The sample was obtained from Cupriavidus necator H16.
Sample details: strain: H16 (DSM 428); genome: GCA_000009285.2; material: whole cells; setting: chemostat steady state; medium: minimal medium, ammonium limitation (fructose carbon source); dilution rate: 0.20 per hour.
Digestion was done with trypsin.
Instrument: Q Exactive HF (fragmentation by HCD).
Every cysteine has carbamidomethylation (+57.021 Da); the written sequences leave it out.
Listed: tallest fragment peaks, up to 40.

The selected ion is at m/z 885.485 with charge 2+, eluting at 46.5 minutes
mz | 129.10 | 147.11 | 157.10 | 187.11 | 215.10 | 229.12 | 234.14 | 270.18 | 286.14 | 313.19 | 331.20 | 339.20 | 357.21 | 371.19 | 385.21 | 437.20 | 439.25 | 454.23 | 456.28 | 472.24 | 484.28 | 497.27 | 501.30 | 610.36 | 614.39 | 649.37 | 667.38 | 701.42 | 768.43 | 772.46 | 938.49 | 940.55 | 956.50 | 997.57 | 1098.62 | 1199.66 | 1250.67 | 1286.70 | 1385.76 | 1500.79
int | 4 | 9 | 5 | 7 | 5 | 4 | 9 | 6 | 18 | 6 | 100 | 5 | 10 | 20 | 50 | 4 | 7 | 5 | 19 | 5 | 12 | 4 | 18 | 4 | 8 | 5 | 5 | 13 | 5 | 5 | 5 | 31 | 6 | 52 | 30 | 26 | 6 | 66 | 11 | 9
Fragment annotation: 147.11 y1 | 234.14 y2 | 331.20 y3 | 501.30 y5 | 614.39 y6 | 701.42 y7 | 772.46 y8 | 940.55 y10 | 997.57 y11 | 1098.62 y12 | 1199.66 y13 | 1286.70 y14 | 1385.76 y15 | 1500.79 y16 | 157.10 b2 | 270.18 b3 | 385.21 b4 | 484.28 b5 | 313.19 y3-H2O | 129.10 a2 | 357.21 a4 | 456.28 a5 | 187.11 VS internal | 215.10 DV internal | 229.12 ID internal | 286.14 GID internal | 497.27 PAASIG internal
Leading candidate: VGIDVSTTGPAASIGIPSK
Reliability: high
Modifications: none
Elemental formula: C77H132N20O27
Monoisotopic mass: 1768.9571 Da
Bond coverage: 15 of 18
Source protein: ABC transporter substrate-binding protein (H16_A3003, Q0K7E2)
Position in protein: 28-46
Neutral mass: 1768.955 Da